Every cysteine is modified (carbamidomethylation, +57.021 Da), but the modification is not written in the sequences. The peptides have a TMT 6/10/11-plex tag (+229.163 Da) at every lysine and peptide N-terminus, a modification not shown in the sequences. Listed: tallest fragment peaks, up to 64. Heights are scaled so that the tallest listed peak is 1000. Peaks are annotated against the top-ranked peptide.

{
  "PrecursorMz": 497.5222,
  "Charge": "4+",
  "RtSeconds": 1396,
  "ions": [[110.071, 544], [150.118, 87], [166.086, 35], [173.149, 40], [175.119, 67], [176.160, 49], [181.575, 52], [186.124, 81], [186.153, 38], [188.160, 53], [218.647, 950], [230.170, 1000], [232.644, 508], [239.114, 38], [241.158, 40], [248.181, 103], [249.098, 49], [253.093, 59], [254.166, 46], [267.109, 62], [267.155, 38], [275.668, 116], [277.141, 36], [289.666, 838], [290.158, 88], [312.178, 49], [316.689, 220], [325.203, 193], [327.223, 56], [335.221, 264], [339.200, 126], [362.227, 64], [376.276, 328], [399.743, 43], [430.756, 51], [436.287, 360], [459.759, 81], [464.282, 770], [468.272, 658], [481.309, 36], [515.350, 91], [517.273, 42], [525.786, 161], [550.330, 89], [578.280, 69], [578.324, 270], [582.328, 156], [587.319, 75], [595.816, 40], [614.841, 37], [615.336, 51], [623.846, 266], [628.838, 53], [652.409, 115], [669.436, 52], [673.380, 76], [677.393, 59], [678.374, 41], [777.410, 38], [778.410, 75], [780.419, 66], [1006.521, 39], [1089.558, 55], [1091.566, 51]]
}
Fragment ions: 376.276 [y1]; 669.436 [y3]; 335.221 [y3 2+]; 399.743 [y4 2+]; 468.272 [y5 2+]; 525.786 [y6 2+]; 582.328 [y7 2+]; 327.223 [b1]; 464.282 [b2]; 232.644 [b2 2+]; 578.324 [b3]; 289.666 [b3 2+]; 677.393 [b4]; 339.200 [b4 2+]; 515.350 [y2-NH3]; 652.409 [y3-NH3]; 459.759 [y5-NH3 2+]; 517.273 [y6-NH3 2+]; 436.287 [a2]; 550.330 [a3]; 239.114 [internal HE-CO]; 249.098 [internal HE-H2O]; 253.093 [internal DH]; 267.109 [internal HE]; 110.071 [immonium H]; 230.170 [tag ion]
Peptide call: PHNVM[Oxidation]IDHEHRK (confidence 99%)
Elemental formula: C80[13C]8H141N25[15N]2O23S | Precursor error: -1.3 ppm | Share of listed intensity explained: 66% | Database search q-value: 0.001 | Protein's organism: Mus musculus | Neutral mass: 1986.060 Da

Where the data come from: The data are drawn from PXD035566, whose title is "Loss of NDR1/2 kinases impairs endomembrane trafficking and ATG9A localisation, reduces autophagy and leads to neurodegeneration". The sample analysed here came from Mus musculus. Recorded for this sample: strain: C57BL/6J background; material: hippocampus; time: postnatal day 20; extract: total proteome (phospho-enrichment flow-through), high-pH reversed-phase fraction; tmt mix: 5 control and 5 Ndr1/2 double knockout hippocampi; fraction: high-pH fraction 4. Proteolytic enzyme: trypsin. Acquisition details: instrument Orbitrap Eclipse, fragmentation HCD.